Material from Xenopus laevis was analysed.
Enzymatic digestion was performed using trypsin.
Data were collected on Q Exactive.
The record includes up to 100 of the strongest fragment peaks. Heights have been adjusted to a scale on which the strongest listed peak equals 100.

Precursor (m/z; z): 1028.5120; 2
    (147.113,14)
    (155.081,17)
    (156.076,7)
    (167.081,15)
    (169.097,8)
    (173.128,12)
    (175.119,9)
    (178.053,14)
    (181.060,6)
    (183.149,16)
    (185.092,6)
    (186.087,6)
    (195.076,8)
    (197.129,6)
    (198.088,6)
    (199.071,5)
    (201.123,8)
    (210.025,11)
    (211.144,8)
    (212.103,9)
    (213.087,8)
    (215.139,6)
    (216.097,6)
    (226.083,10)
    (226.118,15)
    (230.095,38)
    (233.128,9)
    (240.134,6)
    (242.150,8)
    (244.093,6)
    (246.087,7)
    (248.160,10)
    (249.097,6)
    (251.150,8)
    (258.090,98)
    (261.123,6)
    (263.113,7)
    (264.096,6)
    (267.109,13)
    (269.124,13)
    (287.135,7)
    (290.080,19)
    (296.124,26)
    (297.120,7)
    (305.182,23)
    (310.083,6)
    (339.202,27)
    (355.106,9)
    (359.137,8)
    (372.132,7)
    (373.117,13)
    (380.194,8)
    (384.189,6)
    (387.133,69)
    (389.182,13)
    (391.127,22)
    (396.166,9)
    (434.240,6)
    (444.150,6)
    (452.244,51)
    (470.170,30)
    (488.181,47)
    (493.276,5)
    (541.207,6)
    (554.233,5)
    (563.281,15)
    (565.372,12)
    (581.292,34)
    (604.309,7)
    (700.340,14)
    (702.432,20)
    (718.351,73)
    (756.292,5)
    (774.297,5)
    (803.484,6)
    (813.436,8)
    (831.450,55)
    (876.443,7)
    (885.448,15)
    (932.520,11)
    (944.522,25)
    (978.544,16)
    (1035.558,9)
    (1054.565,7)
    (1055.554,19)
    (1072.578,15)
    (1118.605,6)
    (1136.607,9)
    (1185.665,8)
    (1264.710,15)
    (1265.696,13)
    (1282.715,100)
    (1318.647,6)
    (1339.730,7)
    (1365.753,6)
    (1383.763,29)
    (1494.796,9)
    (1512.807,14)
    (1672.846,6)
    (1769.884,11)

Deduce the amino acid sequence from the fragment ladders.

The precursor has m/z 1028.5120 and charge 2+, which gives a neutral mass of 2055.009 Da.

y-ion ladder, read starting at the C-terminus, from H2O plus a proton (19.018):
y1 147.113: +128.095 = K
y2 248.160: +101.047 = T
y3 305.182: +57.022 = G
y5 581.292: +276.110 = a gap that fits E + F (order open)
y6 718.351: +137.059 = H
y8 944.522: +226.171 = a mass that would fit L/I + L/I
y9 1072.578: +128.056 = Q
y10 1185.665: +113.087 = L/I
y11 1282.715: +97.050 = P
y12 1383.763: +101.048 = T
y13 1512.807: +129.044 = E
y14 1672.846: +160.039 = C(+57.02)
y15 1769.884: +97.038 = P
Gap between the last y ion and the whole peptide (MH+): 286.13 = a gap that this step does not resolve

Here is the b series, read from the N-terminus and starting from a proton (1.007):
b ion 287.135: +286.128 = a gap that this step does not resolve
b ion 384.189: +97.054 = P

Putting the steps together: [286.128]PC[Carbamidomethyl]ETPLQ[226.171]H[276.110]GTK. This is not a full sequence. I and L are not distinguished.

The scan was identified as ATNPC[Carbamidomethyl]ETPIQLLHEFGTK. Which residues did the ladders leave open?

- ATN: calculated 286.128, observed 286.128
- LL: calculated 226.168, observed 226.171
- EF: calculated 276.111, observed 276.110
Peptide mass: 2055.010 Da (calculated).

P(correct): 99%
Annotation: y(11) = 1282.715, internal PC[Carbamidomethyl] = 258.090, y(6) = 718.351, internal PC[Carbamidomethyl]E = 387.133, internal PC[Carbamidomethyl]ET = 488.181, internal PC[Carbamidomethyl]-CO = 230.095, y(5) = 581.292, y(12) = 1383.763, internal PIQ = 339.202, y(8) = 944.522, y(3) = 305.182, internal C[Carbamidomethyl]ET = 391.127, internal PIQLLH = 702.432, y(9)-NH3 = 1055.554, internal C[Carbamidomethyl]E = 290.080, b(2)-H2O = 155.081, internal PI-CO = 183.149, y(9) = 1072.578, y(15)^2 = 885.448, y(5)-H2O = 563.281, y(11)-H2O = 1264.710, y(6)-H2O = 700.340, y(13) = 1512.807, y(1) = 147.113, internal C[Carbamidomethyl]ET-H2O = 373.117, internal HE = 267.109, y(11)-NH3 = 1265.696, b(3)-H2O = 269.124, internal PIQLL = 565.372, y(15) = 1769.884, y(2) = 248.160, internal NP = 212.103, y(13)-H2O = 1494.796, y(10) = 1185.665, internal PI = 211.144, internal LH = 251.150, internal IQ = 242.150, internal LHE = 380.194, y(9)-H2O = 1054.565, internal NPC[Carbamidomethyl] = 372.132, b(3) = 287.135, y(15)-H2O^2 = 876.443, y(4)-H2O = 434.240, internal HE-H2O = 249.097, internal TN = 216.097, y(12)-H2O = 1365.753, internal TN-H2O = 198.088, y(14) = 1672.846, b(4) = 384.189, internal LLHE = 493.276, b(7)-H2O = 756.292